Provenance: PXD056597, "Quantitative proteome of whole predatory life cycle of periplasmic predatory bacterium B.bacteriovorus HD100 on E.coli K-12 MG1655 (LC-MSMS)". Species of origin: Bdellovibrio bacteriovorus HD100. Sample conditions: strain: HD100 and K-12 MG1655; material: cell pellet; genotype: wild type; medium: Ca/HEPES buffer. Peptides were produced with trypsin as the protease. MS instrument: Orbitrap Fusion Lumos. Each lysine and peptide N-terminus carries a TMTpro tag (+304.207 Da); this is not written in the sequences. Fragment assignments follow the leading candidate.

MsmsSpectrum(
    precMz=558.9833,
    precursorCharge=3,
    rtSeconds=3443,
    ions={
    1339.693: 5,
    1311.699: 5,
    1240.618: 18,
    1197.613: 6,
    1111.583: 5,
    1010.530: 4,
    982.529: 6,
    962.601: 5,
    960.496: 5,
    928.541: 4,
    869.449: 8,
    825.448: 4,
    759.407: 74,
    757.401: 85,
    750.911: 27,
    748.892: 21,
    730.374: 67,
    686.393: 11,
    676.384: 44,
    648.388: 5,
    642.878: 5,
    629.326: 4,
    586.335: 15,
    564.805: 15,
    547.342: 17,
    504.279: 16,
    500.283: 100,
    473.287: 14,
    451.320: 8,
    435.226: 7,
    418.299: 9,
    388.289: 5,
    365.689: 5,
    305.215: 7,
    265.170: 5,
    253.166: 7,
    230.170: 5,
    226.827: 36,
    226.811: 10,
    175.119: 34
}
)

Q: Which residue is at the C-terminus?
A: R = arginine.

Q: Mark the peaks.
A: 175.119 [y1] | 504.279 [y4] | 730.374 [y6] | 365.689 [y6 2+] | 500.283 [y8 2+] | 564.805 [y9 2+] | 629.326 [y10 2+] | 418.299 [b1] | 547.342 [b2] | 676.384 [b3] | 473.287 [b5 2+] | 586.335 [b7 2+] | 642.878 [b8 2+] | 686.393 [b9 2+] | 750.911 [b10 2+] | 869.449 [y7-NH3] | 435.226 [y7-NH3 2+] | 982.529 [y8-NH3] | 1111.583 [y9-NH3] | 1240.618 [y10-NH3] | 928.541 [b5-NH3] | 648.388 [a3] | 305.215 [tag ion]

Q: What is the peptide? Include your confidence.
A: IEEIRPELSER (0.99)

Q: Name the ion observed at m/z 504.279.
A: The peak at m/z 504.279 comes from y4, that is, the last 4 residues (LSER), charge 1+.